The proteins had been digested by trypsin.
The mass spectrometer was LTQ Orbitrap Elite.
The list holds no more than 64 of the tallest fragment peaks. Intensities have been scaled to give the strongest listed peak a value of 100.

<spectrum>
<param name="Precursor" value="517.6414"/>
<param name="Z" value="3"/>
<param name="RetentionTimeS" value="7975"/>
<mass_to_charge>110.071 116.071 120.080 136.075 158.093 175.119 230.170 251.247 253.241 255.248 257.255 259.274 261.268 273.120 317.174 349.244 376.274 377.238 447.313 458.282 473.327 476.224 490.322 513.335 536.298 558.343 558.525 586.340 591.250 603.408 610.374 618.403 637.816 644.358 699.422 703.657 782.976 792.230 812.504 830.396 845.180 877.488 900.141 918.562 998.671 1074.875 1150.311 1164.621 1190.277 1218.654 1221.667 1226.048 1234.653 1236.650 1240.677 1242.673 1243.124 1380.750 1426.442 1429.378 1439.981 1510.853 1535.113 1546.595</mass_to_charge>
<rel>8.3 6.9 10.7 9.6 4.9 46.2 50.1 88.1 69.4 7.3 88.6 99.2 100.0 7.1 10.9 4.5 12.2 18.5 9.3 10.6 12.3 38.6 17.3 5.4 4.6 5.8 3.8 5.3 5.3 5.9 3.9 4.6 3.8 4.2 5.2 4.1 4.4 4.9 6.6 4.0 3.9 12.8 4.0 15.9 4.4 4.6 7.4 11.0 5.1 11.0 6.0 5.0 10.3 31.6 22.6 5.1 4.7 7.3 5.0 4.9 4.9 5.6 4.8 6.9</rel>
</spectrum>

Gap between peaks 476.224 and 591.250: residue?
Difference 115.026, in line with aspartate (D) (residue mass 115.027).

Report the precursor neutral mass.
Taking the proton mass 1.00728 off the m/z and then multiplying by 3 gives 1549.902 Da.

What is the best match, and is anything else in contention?
[TMT6plex]-FIIK[TMT6plex]DWDR
Conf.: near certain

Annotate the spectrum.
120.08 -> imm. F; 158.09 -> y1-NH3+; 175.12 -> y1+; 230.17 -> cleaved tag; 273.12 -> y2-NH3+; 349.24 -> a1+; 377.24 -> b1+; 476.22 -> y3+; 490.32 -> b2+; 591.25 -> y4+; 603.41 -> b3+

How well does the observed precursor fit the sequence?
The calculated m/z equals 517.6414; accordingly, the error equals +0.1 ppm.

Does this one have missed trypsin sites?
1 (after K4).